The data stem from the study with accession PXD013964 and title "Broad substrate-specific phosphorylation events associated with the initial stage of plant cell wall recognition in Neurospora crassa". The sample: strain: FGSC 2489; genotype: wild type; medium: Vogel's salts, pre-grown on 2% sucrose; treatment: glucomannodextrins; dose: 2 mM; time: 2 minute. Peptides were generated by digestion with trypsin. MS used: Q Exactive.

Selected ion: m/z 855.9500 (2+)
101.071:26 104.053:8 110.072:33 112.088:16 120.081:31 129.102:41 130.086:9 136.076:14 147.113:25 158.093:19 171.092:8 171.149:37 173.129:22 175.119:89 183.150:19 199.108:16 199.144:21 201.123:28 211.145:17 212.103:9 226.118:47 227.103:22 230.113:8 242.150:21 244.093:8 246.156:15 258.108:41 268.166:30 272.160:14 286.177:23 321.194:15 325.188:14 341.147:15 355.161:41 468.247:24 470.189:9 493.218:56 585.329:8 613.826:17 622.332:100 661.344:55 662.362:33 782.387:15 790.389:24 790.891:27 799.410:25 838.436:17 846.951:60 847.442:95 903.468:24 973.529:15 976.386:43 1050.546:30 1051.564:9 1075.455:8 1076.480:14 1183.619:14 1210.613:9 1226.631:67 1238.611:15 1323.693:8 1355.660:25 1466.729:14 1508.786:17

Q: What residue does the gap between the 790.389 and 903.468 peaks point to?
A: The peaks are 113.079 apart, matching leucine or isoleucine (L/I) with residue mass 113.084.

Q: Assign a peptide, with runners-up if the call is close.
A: LPQEPSRLEGMLNAR (confidence 99%)

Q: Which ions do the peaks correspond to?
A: 101.071 Imm-Q, 104.053 Imm-M, 112.088 Imm-R-NH3, 158.093 y1-NH3, 175.119 y1, 183.150 a2, 199.108 internal EP-CO, 211.145 b2, 226.118 internal PQ, 227.103 internal EP, 230.113 internal QE-CO, 246.156 y2, 258.108 internal QE, 321.194 b3-H2O, 355.161 internal PQE, 468.247 b4, 613.826 y11-NH3(2+), 622.332 y11(2+), 661.344 y6, 790.389 y7, 790.891 y14-NH3(2+), 799.410 y14(2+), 846.951 precursor-H2O(2+), 847.442 precursor-NH3(2+), 903.468 y8, 1050.546 b9, 1226.631 y11-NH3, 1238.611 b11, 1355.660 y12-NH3

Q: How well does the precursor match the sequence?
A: Error -1.7 ppm vs. calculated m/z 855.9514.

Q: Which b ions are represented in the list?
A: b2, b4, b9 and b11.